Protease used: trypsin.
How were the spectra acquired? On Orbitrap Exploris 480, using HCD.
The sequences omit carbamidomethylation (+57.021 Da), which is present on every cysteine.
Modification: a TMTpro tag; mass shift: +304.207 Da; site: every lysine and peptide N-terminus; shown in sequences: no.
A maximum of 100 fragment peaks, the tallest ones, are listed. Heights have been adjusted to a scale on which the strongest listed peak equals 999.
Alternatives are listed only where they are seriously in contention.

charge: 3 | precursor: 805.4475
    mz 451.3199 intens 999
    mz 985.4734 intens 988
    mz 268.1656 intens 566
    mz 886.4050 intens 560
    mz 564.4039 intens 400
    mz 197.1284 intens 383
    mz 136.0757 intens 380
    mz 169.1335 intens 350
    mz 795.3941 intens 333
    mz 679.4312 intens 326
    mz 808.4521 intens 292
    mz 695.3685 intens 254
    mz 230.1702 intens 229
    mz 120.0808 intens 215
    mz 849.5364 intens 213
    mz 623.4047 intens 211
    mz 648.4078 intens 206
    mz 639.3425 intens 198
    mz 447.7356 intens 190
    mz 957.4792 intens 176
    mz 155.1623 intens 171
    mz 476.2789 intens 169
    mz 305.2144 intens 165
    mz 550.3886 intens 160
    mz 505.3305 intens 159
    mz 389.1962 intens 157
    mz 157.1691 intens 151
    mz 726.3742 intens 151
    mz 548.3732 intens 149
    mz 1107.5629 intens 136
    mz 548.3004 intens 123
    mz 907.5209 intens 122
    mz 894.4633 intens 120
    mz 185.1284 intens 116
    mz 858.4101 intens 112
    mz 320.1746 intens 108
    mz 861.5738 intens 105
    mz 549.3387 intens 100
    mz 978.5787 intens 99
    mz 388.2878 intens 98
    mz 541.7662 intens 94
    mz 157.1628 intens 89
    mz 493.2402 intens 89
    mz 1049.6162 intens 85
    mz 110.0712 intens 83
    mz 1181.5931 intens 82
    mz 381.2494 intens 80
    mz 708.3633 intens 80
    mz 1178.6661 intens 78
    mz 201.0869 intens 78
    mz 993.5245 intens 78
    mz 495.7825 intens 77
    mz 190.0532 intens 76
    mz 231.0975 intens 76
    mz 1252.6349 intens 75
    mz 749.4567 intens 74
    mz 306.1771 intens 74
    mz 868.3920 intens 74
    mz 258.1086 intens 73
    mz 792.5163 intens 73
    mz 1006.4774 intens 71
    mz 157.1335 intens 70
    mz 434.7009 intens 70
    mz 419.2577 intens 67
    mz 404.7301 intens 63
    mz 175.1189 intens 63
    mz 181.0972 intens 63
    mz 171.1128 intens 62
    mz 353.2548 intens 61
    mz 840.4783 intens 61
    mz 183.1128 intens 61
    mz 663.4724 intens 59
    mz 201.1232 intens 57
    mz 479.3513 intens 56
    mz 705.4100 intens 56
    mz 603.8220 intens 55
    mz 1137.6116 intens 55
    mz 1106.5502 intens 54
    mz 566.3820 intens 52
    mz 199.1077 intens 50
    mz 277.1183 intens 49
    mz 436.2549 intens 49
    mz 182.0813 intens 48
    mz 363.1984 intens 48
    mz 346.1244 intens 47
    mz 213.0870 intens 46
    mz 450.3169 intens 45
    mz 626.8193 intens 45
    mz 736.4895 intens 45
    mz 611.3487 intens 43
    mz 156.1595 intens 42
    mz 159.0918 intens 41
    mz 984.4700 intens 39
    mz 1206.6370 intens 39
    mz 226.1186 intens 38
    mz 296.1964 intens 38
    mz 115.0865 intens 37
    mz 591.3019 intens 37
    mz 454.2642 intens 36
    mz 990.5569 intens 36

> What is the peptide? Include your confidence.
NGYSCVPVALAEGLDIK
Posterior probability: 99%

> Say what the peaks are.
y1 451.3199, y2 564.4039, y3 679.4312, y4 792.5163, y5 849.5364, y6 978.5787, y7 1049.6162, b1 419.2577, b2 476.2789, b3 639.3425, b4 726.3742, b5 886.4050, b6 985.4734, b8 1181.5931, b9 1252.6349, b4-H2O 708.3633, b5-H2O 868.3920, a3 611.3487, a5 858.4101, a6 957.4792, AEG internal 258.1086, PVA internal 268.1656, VPV internal 296.1964, PVAL internal 381.2494, imm(Y) 136.0757, whole tag 305.2144

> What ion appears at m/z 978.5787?
The identity of the m/z 978.5787 peak is y6: the last 6 residues (EGLDIK), charge 1+.

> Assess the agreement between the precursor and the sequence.
The calculated m/z equals 805.4464; accordingly, the error equals +1.4 ppm.

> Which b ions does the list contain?
b1, b2, b3, b4, b5, b6, b8 and b9.

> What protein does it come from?
Lysine-specific histone demethylase 1A (KDM1A, O60341), residues 569 to 585.